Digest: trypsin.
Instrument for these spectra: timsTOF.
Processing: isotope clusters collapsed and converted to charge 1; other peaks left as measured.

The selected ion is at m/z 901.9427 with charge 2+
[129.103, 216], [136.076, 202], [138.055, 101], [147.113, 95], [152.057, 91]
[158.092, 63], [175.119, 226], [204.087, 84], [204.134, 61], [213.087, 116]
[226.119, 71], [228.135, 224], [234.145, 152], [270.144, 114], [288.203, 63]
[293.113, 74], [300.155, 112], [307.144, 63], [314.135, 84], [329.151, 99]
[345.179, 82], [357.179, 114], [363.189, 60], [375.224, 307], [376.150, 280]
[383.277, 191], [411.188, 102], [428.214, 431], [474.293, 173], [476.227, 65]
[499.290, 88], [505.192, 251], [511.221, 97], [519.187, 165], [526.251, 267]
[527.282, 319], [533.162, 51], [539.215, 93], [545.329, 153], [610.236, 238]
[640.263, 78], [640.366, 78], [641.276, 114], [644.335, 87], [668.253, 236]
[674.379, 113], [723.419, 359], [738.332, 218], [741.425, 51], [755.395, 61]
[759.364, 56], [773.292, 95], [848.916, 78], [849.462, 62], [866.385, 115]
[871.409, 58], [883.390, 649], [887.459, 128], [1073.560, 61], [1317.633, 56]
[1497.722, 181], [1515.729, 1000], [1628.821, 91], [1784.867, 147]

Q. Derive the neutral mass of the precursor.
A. 1801.871 Da, which is the difference m/z − 1.00728 multiplied by 2.

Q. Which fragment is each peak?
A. 147.11 [y1]; 204.13 [y2]; 644.34 [y6]; 759.36 [y7]; 887.46 [y8]; 1073.56 [y10]; 1317.63 [y12]; 1515.73 [y14]; 1628.82 [y15]; 129.10 [y1-H2O]; 1497.72 [y14-H2O]; 270.14 [b3-H2O]

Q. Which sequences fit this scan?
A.
1. SSLPTDESVKDHTTTGK - 0.99